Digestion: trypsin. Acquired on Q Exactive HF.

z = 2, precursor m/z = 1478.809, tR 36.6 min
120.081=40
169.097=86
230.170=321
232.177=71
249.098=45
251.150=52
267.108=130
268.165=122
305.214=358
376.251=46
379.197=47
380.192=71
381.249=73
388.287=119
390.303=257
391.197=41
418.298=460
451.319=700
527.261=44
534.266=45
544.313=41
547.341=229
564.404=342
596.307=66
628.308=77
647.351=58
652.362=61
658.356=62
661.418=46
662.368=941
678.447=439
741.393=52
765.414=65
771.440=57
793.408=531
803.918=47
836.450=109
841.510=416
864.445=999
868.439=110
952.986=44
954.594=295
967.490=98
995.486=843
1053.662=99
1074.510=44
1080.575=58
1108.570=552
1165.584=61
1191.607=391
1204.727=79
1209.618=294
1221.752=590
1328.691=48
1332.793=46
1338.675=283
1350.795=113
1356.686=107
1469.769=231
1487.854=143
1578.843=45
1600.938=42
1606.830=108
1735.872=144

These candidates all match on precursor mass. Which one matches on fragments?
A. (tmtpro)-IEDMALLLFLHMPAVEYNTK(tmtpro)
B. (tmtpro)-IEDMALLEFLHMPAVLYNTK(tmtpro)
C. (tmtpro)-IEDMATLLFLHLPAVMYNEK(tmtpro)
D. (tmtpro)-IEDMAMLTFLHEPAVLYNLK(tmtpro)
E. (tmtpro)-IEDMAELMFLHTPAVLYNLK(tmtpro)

Candidate D. Matched b and y ions stand at 9 for A, 6 for B, 6 for C, 24 for D and 14 for E.

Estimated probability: 99%
Ions assigned:
- 451.32: y1
- 564.40: y2
- 678.45: y3
- 841.51: y4
- 954.59: y5
- 1053.66: y6
- 1221.75: y8
- 1350.80: y9
- 1487.85: y10
- 1600.94: y11
- 418.30: b1
- 547.34: b2
- 662.37: b3
- 793.41: b4
- 864.45: b5
- 995.49: b6
- 1108.57: b7
- 1209.62: b8
- 1356.69: b9
- 1469.77: b10
- 1606.83: b11
- 803.92: b11(2+)
- 1735.87: b12
- 868.44: b12(2+)
- 661.42: y3-NH3
- 1204.73: y8-NH3
- 1332.79: y9-H2O
- 1191.61: b8-H2O
- 1338.68: b9-H2O
- 390.30: a1
- 765.41: a4
- 836.45: a5
- 967.49: a6
- 1080.58: a7
- 1328.69: a9
- 1578.84: a11
- 169.10: internal PA
- 249.10: internal HE-H2O
- 251.15: internal LH
- 267.11: internal HE
- 268.17: internal PAV
- 380.19: internal LHE
- 381.25: internal PAVL
- 391.20: internal LYN
- 527.26: internal FLHE
- 544.31: internal PAVLY
- 658.36: internal PAVLYN
- 120.08: immonium F
- 305.21: tag ion